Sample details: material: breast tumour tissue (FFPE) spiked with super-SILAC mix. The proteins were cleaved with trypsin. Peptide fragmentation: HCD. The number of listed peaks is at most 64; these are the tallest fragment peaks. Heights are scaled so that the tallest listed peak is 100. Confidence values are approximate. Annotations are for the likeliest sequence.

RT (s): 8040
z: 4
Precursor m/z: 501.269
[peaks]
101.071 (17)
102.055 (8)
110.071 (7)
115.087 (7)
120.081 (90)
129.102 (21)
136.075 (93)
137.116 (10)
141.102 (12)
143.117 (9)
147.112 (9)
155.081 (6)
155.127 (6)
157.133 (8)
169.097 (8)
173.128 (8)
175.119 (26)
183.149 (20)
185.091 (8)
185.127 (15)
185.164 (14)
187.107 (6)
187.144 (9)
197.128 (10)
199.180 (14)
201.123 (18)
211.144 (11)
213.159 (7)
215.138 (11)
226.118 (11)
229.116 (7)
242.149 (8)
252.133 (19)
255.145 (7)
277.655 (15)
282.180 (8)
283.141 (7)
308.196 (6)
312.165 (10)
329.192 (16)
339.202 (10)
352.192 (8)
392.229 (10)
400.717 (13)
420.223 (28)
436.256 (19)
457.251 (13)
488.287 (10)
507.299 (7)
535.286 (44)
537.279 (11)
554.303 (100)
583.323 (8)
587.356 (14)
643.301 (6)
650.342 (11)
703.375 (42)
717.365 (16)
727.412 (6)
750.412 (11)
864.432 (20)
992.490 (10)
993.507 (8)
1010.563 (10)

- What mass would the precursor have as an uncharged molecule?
  2001.047 Da, where the mass equals 4 times (m/z − 1.00728).

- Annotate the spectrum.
  101.071: Q immonium
120.081: F immonium
136.075: Y immonium
141.102: internal PA-CO
155.081: internal PG
169.097: internal PA
175.119: y1
183.149: internal PL-CO
185.091: b2
197.128: internal PV
211.144: internal PL
226.118: internal PQ
242.149: internal LQ
252.133: internal PPG
255.145: y2-NH3
277.655: y5²⁺
283.141: internal PQG
308.196: internal PPL
312.165: y3-NH3
329.192: y3
339.202: internal PLQ
420.223: internal PPGPA
436.256: internal PPLQ
457.251: y4
535.286: b6
537.279: y5-NH3
554.303: y5
583.323: internal PPLQF
650.342: y11²⁺
703.375: b8
717.365: y6
864.432: y7
992.490: y8
1010.563: b11

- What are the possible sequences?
  SPVPPGPAPPLQFYPQGPR
Probability correct: 0.99

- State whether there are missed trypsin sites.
  No missed cleavages.

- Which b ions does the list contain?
  b2, b6, b8 and b11.

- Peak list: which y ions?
  y1, y3, y4, y5, y6, y7, y8 and y11.